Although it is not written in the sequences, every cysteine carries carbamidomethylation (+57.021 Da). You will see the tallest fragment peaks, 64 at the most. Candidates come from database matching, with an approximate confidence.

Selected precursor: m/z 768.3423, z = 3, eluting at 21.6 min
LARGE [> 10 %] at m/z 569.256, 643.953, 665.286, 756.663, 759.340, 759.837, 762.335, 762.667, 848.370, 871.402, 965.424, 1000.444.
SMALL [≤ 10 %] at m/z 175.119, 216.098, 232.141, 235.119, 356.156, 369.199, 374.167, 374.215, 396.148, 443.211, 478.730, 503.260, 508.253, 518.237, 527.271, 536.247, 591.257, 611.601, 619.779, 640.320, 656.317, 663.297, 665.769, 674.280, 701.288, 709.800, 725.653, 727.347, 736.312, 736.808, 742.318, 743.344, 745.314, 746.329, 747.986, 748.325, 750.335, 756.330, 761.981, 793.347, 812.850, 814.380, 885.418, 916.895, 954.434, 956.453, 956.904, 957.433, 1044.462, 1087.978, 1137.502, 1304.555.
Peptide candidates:
1) QSGTPHAETSSGGQAASSHEQAR with a sodium ion in place of a proton (+21.982 Da); the site is not settled, 90%
Source protein: Filaggrin (FLG, P20930) | Protein positions: 1004-1026 | Organism: Homo sapiens
Annotated peaks: 175.12 (y1+), 216.10 (b2+), 235.12 (internal PH), 356.16 (b4-H2O+), 374.17 (b4+), 374.22 (y3+), 443.21 (y8++), 478.73 (y9++), 503.26 (y4+), 591.26 (b6-NH3+), 640.32 (y5+), 665.77 (b14-NH3++), 674.28 (b14++), 701.29 (b15-NH3++), 709.80 (b15++), 725.65 (y22+++), 727.35 (y6+), 736.31 (b16-H2O++), 736.81 (b16-NH3++), 745.31 (b16++), 762.34 (precursor-H2O+++), 762.67 (precursor-NH3+++), 812.85 (y16++), 814.38 (y7+), 848.37 (y17++), 885.42 (y8+), 916.90 (y18++), 956.45 (y9+), 965.42 (y19++), 1044.46 (y21++), 1087.98 (y22++)

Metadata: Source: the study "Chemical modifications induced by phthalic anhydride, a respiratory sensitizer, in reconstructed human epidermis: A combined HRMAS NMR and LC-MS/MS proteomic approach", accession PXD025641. The sample derives from Homo sapiens. The sample: material: reconstructed human epidermis. Protease used: trypsin. Measurements were performed with Q Exactive HF as the instrument.